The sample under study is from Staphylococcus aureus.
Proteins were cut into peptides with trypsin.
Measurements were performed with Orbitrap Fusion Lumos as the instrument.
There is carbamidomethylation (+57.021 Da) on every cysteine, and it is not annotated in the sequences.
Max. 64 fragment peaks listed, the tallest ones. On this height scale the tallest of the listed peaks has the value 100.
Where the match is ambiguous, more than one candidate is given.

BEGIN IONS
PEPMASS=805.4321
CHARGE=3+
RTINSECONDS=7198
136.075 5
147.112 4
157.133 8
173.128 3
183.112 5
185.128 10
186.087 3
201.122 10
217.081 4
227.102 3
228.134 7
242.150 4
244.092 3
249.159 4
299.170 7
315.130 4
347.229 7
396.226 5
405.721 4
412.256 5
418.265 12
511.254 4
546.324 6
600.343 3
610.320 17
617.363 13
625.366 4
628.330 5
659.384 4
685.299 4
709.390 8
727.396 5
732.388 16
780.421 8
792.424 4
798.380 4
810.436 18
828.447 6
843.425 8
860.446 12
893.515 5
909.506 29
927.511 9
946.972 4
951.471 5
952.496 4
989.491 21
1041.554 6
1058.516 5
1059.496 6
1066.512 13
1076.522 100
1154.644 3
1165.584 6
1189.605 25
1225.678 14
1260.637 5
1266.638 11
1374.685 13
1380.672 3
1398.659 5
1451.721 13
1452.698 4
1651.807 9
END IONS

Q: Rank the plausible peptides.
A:
1) LAGEGTVVTVLNAISEQDAQASIK (0.99)

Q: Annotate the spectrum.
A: {"y1": 147.112, "a2": 157.133, "b2": 185.128, "int(NA)": 186.087, "y4-NH3++": 201.122, "int(SE)": 217.081, "int(LN)": 228.134, "b3": 242.150, "int(QD)": 244.092, "int(LNA)": 299.170, "int(QDA)": 315.130, "y3": 347.229, "int(LNAI)": 412.256, "y4": 418.265, "b6-H2O": 511.254, "y5": 546.324, "b7-H2O": 610.320, "y6": 617.363, "b7": 628.330, "b8-H2O": 709.390, "b8": 727.396, "y7": 732.388, "b9-H2O": 810.436, "b9": 828.447, "y8-NH3": 843.425, "y8": 860.446, "b10-H2O": 909.506, "b10": 927.511, "y9": 989.491, "y10-H2O": 1058.516, "y10-NH3": 1059.496, "y10": 1076.522, "b12": 1154.644, "y11": 1189.605, "b13": 1225.678, "y12": 1260.637, "y13": 1374.685}
Likely interfering peptide: EVPELTDEIANELDAEANTVDEYKENLR/4 at m/z 805.64, with y5 659.384, y8 1066.512, y9 1165.584, y10 1266.638, y11 1380.672, y12 1451.721